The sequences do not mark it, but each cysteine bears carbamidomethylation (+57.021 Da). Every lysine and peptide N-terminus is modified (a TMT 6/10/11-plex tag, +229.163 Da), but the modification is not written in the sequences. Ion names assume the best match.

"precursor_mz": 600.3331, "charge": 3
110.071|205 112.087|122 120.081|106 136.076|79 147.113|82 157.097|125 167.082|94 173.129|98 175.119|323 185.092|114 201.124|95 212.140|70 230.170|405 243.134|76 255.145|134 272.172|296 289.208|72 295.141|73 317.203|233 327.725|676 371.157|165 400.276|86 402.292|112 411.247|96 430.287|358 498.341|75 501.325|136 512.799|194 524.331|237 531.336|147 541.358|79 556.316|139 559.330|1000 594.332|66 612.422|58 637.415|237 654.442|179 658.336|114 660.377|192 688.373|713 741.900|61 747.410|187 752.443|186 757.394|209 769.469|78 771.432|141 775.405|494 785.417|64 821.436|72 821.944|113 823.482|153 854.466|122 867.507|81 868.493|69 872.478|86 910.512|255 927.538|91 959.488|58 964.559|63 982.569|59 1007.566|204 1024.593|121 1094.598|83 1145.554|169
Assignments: 112.09 [immonium R-NH3], 157.10 [internal SP-CO], 167.08 [internal SP-H2O], 175.12 [y1], 185.09 [internal SP], 230.17 [whole tag], 243.13 [internal LE], 255.15 [y2-NH3], 272.17 [y2], 289.21 [a1], 317.20 [b1], 327.73 [y5++], 371.16 [internal PSAD], 402.29 [a2], 411.25 [y3-NH3], 430.29 [b2], 512.80 [y9++], 524.33 [y4-NH3], 531.34 [a3], 541.36 [y4], 556.32 [y10++], 559.33 [b3], 594.33 [precursor-H2O+++], 637.42 [y5-NH3], 654.44 [y5], 660.38 [a4], 688.37 [b4], 741.90 [y13++], 747.41 [a5], 752.44 [y6-NH3], 757.39 [b5-H2O], 769.47 [y6], 775.41 [b5], 823.48 [y7-NH3], 910.51 [y8-NH3], 927.54 [y8], 959.49 [b7], 1007.57 [y9-NH3], 1024.59 [y9], 1094.60 [y10-NH3], 1145.55 [b9]
Peptide: SLEESPSADLLRPR (high)
Formula: C74[13C]4H132N21[15N]O26 | Cleavages seen: 12 of 13 | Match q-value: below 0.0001 | Order not fixed by the main ion series: L11-R12

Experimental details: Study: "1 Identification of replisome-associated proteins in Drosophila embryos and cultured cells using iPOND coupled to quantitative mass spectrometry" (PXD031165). Species sampled: Drosophila melanogaster. Recorded for this sample: extract: iPOND streptavidin pull-down of EdU-labelled nascent chromatin; multiplexed conditions: EdU pulse and thymidine chase replicates. The protein sample was treated with trypsin for digestion. The data were collected using HCD fragmentation.